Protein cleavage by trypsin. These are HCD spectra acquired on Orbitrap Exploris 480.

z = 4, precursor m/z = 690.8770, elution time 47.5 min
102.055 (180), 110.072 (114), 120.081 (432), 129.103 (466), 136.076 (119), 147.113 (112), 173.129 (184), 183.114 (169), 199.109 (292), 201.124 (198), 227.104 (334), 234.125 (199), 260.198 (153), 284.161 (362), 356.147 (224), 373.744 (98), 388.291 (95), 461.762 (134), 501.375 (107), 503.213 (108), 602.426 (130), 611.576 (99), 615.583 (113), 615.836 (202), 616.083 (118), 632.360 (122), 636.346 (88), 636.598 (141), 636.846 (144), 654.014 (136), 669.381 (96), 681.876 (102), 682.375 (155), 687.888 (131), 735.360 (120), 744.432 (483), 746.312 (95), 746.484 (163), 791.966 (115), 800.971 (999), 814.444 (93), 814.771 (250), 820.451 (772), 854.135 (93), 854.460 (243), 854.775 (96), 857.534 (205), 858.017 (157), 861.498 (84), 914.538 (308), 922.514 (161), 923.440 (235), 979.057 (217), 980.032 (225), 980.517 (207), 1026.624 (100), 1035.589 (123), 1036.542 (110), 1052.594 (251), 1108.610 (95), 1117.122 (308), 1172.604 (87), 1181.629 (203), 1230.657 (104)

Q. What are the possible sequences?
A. LSTPEEFENIILRVEEDGSTLKLK, 0.99

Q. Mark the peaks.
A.
147.113,y1
260.198,y2
388.291,y3
501.375,y4
602.426,y5
746.484,y7
373.744,y7++
861.498,y8
687.888,y12++
744.432,y13++
800.971,y14++
914.538,y16++
979.057,y17++
1052.594,y18++
1117.122,y19++
1181.629,y20++
820.451,y21+++
615.583,y21++++
854.135,y22+++
201.124,b2
129.103,y1-H2O
791.966,y14-H2O++
1108.610,y19-NH3++
1172.604,y20-H2O++
183.114,b2-H2O
284.161,b3-H2O
173.129,a2
199.109,TP internal
227.104,PE internal
356.147,PEE internal
503.213,PEEF internal
102.055,Imm-E
120.081,Imm-F
615.836,y21++++ M+1
616.083,y21++++ M+2